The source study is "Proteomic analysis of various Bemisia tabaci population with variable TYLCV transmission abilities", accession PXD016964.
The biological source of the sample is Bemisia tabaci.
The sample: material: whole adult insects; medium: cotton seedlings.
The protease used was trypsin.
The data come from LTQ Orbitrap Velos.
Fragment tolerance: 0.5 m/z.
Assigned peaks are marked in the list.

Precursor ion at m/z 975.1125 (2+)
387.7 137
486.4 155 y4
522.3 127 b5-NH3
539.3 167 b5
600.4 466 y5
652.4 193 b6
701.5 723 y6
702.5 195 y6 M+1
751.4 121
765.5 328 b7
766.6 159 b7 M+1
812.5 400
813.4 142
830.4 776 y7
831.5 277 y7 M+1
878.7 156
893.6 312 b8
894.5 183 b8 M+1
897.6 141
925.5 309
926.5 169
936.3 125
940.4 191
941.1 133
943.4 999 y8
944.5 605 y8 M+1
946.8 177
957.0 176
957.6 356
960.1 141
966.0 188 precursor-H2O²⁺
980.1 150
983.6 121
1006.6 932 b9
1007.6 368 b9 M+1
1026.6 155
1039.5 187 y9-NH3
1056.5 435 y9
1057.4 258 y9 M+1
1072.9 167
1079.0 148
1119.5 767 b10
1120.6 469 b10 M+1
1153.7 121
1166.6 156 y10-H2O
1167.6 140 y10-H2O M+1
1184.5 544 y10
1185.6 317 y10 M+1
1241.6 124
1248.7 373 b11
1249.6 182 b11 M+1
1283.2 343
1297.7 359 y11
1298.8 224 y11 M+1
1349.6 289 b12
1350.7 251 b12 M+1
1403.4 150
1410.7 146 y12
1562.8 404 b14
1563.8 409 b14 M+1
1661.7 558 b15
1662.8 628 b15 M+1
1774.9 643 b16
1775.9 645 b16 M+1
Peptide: LILQALLQIIETNVVLR
ID confidence: 99%
PTMs: none; Calculated mass: 1948.2085 Da; Error: +1.0 ppm; Explained intensity: 78%; Backbone bonds with an ion: 12 of 16; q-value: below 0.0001; From protein: V-type proton ATPase subunit E (BEMITA_LOCUS3515, A0A9P0EYC2); Position in protein: 160-176; Protein's organism: Bemisia tabaci; Measured neutral mass: 1948.210 Da; Residues whose order the peaks leave open: L1-A5